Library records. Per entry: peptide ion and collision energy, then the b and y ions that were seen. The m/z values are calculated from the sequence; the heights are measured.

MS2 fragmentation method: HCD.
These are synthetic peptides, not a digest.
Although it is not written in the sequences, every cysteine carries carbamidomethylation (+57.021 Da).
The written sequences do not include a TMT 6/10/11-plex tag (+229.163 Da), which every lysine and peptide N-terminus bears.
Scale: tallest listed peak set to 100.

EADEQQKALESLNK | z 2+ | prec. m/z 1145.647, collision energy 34
359.213  28% <b(1)>
376.276  58% <y(1)>
430.250  15% <b(2)>
490.319  49% <y(2)>
545.277  88% <b(3)>
603.403  20% <y(3)>
644.351  3% <b(7)^2>
674.319  26% <b(4)>
679.869  8% <b(8)^2>
680.932  11% <y(8)^2>
690.435  71% <y(4)>
736.411  9% <b(9)^2>
744.961  12% <y(9)^2>
800.933  22% <b(10)^2>
802.378  19% <b(5)>
808.990  29% <y(10)^2>
819.477  30% <y(5)>
844.449  12% <b(11)^2>
873.512  100% <y(11)^2>
900.991  9% <b(12)^2>
930.437  17% <b(6)>
931.025  13% <y(12)^2>
932.561  27% <y(6)>
958.012  19% <b(13)^2>
966.544  41% <y(13)^2>
1003.599  35% <y(7)>
1287.694  20% <b(7)>
1358.732  17% <b(8)>
1360.856  10% <y(8)>
1471.816  13% <b(9)>
1488.915  5% <y(9)>
1600.858  11% <b(10)>
1616.974  5% <y(10)>
1687.890  4% <b(11)>
1746.016  6% <y(11)>
1800.974  3% <b(12)>

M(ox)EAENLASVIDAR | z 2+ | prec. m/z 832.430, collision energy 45
175.119  32% <y(1)>
246.156  100% <y(2)>
361.183  3% <y(3)>
377.206  1% <b(1)>
474.267  1% <y(4)>
506.248  2% <b(2)>
573.336  2% <y(5)>
577.285  2% <b(3)>
660.367  2% <y(6)>
706.328  2% <b(4)>
731.405  3% <y(7)>
820.371  5% <b(5)>
844.489  2% <y(8)>
958.532  3% <y(9)>
1087.574  1% <y(10)>
1158.611  2% <y(11)>
1287.654  1% <y(12)>

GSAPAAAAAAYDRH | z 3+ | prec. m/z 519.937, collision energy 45
156.077  20% <y(1)>
287.192  4% <b(1)>
295.638  2% <y(4)^2>
312.178  16% <y(2)>
331.156  2% <y(5)^2>
374.224  21% <b(2)>
427.205  5% <y(3)>
445.261  100% <b(3)>
542.314  11% <b(4)>
590.268  10% <y(4)>
613.351  97% <b(5)>
661.305  11% <y(5)>
684.388  42% <b(6)>
732.342  10% <y(6)>
755.425  8% <b(7)>
803.379  6% <y(7)>
826.462  1% <b(8)>
874.417  2% <y(8)>

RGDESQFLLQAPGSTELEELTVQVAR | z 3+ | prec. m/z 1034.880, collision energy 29
175.119  5% <y(1)>
246.156  4% <y(2)>
279.664  2% <b(3)^2>
344.185  2% <b(4)^2>
345.224  2% <y(3)>
386.271  2% <b(1)>
451.730  7% <b(6)^2>
473.283  7% <y(4)>
525.264  30% <b(7)^2>
558.320  7% <b(3)>
572.352  5% <y(5)>
581.806  54% <b(8)^2>
638.348  42% <b(9)^2>
673.399  14% <y(6)>
687.362  4% <b(4)>
702.378  100% <b(10)^2>
737.896  79% <b(11)^2>
786.483  12% <y(7)>
814.933  40% <b(13)^2>
850.447  12% <y(16)^2>
858.449  5% <b(14)^2>
902.453  5% <b(6)>
908.973  2% <b(15)^2>
915.526  18% <y(8)>
973.495  11% <b(16)^2>
1044.568  25% <y(9)>
1049.521  12% <b(7)>
1094.558  7% <b(18)^2>
1157.652  21% <y(10)>
1159.079  5% <b(19)^2>
1162.605  16% <b(8)>
1215.621  4% <b(20)^2>
1275.689  19% <b(9)>
1286.695  11% <y(11)>
1387.743  12% <y(12)>
1403.748  18% <b(10)>
1474.775  42% <y(13)>
1531.796  12% <y(14)>
1628.849  81% <y(15)>
1699.886  18% <y(16)>
1827.945  5% <y(17)>

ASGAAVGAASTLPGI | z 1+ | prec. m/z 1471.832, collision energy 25
286.176  2% <y(3)>
516.298  3% <b(4)>
587.340  9% <y(6)>
686.403  23% <b(6)>
743.425  8% <b(7)>
814.462  19% <b(8)>
885.504  24% <y(10)>
972.531  16% <b(10)>
1073.579  25% <b(11)>
1186.663  100% <b(12)>
1340.737  4% <b(14)>

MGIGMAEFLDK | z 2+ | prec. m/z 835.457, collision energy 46
361.211  59% <b(1)>
376.276  76% <y(1)>
418.232  100% <b(2)>
491.303  16% <y(2)>
531.316  30% <b(3)>
588.338  55% <b(4)>
604.387  9% <y(3)>
719.378  27% <b(5)>
751.455  7% <y(4)>
790.415  15% <b(6)>
880.498  2% <y(5)>
919.458  15% <b(7)>
951.535  2% <y(6)>
1066.526  2% <b(8)>
1139.597  1% <y(8)>
1294.637  1% <b(10)>

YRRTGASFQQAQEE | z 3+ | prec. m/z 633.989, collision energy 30
148.060  66% <y(1)>
277.103  29% <y(2)>
353.222  3% <b(3)^2>
405.162  14% <y(3)>
476.199  3% <y(4)>
511.291  3% <b(7)^2>
584.825  7% <b(8)^2>
604.257  2% <y(5)>
648.854  42% <b(9)^2>
712.883  66% <b(10)^2>
748.402  93% <b(11)^2>
812.431  100% <b(12)^2>
876.953  29% <b(13)^2>

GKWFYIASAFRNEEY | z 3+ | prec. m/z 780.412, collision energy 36
182.081  13% <y(1)>
287.192  7% <b(1)>
322.728  14% <b(2)^2>
415.768  34% <b(3)^2>
489.302  82% <b(4)^2>
570.834  100% <b(5)^2>
627.376  51% <b(6)^2>
644.450  5% <b(2)>
662.895  34% <b(7)^2>
706.411  25% <b(8)^2>
710.310  3% <y(5)>
741.929  17% <b(9)^2>
815.463  7% <b(10)^2>
830.529  4% <b(3)>
857.379  5% <y(6)>
928.416  6% <y(7)>
977.597  5% <b(4)>
1015.448  19% <y(8)>
1086.485  35% <y(9)>
1199.569  18% <y(10)>
1362.632  7% <y(11)>

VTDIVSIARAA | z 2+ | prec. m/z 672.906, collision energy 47
161.092  6% <y(2)>
317.193  10% <y(3)>
329.239  29% <b(1)>
388.230  9% <y(4)>
430.286  9% <b(2)>
458.267  1% <y(9)^2>
545.313  100% <b(3)>
588.346  8% <y(6)>
592.864  2% <b(9)^2>
658.397  49% <b(4)>
687.415  7% <y(7)>
757.466  19% <b(5)>
800.499  29% <y(8)>
844.498  16% <b(6)>
915.526  4% <y(9)>
1016.573  7% <y(10)>
1028.619  2% <b(8)>

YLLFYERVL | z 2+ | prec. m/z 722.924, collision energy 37
132.102  5% <y(1)>
231.170  17% <y(2)>
340.192  1% <y(5)^2>
387.271  50% <y(3)>
393.234  95% <b(1)>
506.318  73% <b(2)>
516.314  9% <y(4)>
607.842  94% <b(7)^2>
619.402  98% <b(3)>
657.376  12% <b(8)^2>
679.377  17% <y(5)>
766.470  100% <b(4)>
826.446  35% <y(6)>
929.533  32% <b(5)>
939.530  36% <y(7)>
1052.614  41% <y(8)>
1058.576  26% <b(6)>

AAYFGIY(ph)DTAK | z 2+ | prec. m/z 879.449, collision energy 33
301.207  70% <b(1)>
372.244  100% <b(2)>
376.276  72% <y(1)>
447.313  30% <y(2)>
510.254  1% <y(6)^2>
535.308  96% <b(3)>
538.765  1% <y(7)^2>
548.361  100% <y(3)>
612.299  3% <y(8)^2>
663.387  14% <y(4)>
682.376  60% <b(4)>
693.831  2% <y(9)^2>
739.398  27% <b(5)>
852.482  24% <b(6)>
906.417  20% <y(5)>
1019.501  7% <y(6)>
1076.523  36% <y(7)>
1095.511  3% <b(7)>
1210.538  21% <b(8)>
1223.591  20% <y(8)>
1311.586  2% <b(9)>
1382.623  4% <b(10)>
1386.654  9% <y(9)>
1457.692  6% <y(10)>

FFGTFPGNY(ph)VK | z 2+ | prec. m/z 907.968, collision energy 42
376.276  87% <y(1)>
377.239  100% <b(1)>
475.344  30% <y(2)>
493.749  4% <y(6)^2>
524.307  38% <b(2)>
581.328  46% <b(3)>
682.376  63% <b(4)>
718.374  10% <y(3)>
829.445  30% <b(5)>
832.417  8% <y(4)>
889.438  12% <y(5)>
983.519  4% <b(7)>
986.491  35% <y(6)>
1097.562  7% <b(8)>
1133.559  2% <y(7)>